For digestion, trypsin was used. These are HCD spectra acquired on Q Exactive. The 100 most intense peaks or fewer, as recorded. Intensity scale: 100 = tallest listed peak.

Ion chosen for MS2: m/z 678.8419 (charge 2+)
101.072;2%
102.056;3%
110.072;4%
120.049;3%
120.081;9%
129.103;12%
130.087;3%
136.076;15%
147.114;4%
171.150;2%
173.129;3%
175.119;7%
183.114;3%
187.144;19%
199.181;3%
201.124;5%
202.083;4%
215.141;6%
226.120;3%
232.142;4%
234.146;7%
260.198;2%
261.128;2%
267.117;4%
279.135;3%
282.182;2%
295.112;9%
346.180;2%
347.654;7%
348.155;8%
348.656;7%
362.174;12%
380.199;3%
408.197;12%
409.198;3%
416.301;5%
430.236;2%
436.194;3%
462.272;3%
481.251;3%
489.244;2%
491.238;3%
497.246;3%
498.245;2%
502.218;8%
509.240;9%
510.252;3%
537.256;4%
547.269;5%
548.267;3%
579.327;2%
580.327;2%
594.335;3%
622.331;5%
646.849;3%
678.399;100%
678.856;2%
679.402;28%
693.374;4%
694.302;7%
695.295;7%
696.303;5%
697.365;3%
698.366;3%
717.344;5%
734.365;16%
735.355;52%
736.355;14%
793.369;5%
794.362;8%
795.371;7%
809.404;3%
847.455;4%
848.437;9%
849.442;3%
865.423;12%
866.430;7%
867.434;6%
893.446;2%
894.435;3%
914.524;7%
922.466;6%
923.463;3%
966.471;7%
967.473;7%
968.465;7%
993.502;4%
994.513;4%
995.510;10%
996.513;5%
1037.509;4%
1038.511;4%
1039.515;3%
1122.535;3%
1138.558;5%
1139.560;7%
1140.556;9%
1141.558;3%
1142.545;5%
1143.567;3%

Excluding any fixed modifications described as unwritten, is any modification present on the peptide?
Yes, the peptide carries oxidation on M3 and deamidation on N10.

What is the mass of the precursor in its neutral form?
Computed: 1355.669 Da. Method: (m/z − 1.00728) × 2.

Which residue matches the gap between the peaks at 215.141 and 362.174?
They sit 147.033 apart, and that matches methionine (M) with oxidation (residue mass 147.035).

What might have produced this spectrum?
TLM[Oxidation]FIPTSTN[Deamidated]SK
Confidence: confident

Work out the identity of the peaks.
120.081,immonium F
129.103,y(1)-H2O
130.087,y(1)-NH3
147.114,y(1)
187.144,a(2)
215.141,b(2)
234.146,y(2)
362.174,b(3)
408.197,internal LM[Oxidation]F
409.198,internal LM[Oxidation]F M+1
481.251,a(4)
491.238,b(4)-H2O
502.218,internal PTSTN[Deamidated]
509.240,b(4)
537.256,y(5)
594.335,a(5)
622.331,b(5)
717.344,y(7)-H2O
735.355,y(7)
736.355,y(7) M+1
848.437,y(8)
849.442,y(8) M+1
995.510,y(9)
996.513,y(9) M+1
1142.545,y(10)

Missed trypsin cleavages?
None.